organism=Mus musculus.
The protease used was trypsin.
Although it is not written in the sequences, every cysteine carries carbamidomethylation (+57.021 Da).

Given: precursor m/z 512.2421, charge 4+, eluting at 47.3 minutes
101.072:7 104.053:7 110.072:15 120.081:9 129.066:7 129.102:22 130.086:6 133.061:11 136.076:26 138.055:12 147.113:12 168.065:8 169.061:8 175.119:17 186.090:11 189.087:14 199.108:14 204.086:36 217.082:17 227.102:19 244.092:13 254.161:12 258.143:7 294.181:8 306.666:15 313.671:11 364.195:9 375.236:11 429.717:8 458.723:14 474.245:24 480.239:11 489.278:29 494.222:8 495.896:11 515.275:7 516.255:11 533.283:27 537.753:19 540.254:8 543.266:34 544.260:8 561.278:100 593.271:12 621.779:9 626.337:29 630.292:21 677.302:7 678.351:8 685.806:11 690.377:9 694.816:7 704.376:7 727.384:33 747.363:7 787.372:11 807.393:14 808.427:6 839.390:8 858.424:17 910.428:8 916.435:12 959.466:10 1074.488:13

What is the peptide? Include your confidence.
{"RPYGSPEGQDTMTHNSLR": "99%"}

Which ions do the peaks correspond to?
101.072 → imm Q
104.053 → imm M
110.072 → imm H
136.076 → imm Y
175.119 → y1+
189.087 → internal-DT-CO
199.108 → internal-PE-CO
217.082 → internal-DT
227.102 → internal-PE
244.092 → internal-QD
254.161 → b2+
313.671 → y5++
364.195 → y6++
375.236 → y3+
429.717 → y7++
474.245 → b4+
480.239 → y8++
489.278 → y4+
495.896 → y13+++
533.283 → a5+
537.753 → y9++
543.266 → b5-H2O+
561.278 → b5+
593.271 → y10-NH3++
621.779 → y11-NH3++
626.337 → y5+
630.292 → y11++
685.806 → y12-H2O++
694.816 → y12++
727.384 → y6+
787.372 → b7+
858.424 → y7+
959.466 → y8+

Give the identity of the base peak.
m/z: 561.278 | Ion: b5+ | Description: the first 5 residues (RPYGS), charge 1+

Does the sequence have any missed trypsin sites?
No missed cleavages.

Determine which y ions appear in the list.
y1, y3, y4, y5, y6, y7, y8, y9, y11, y12 and y13.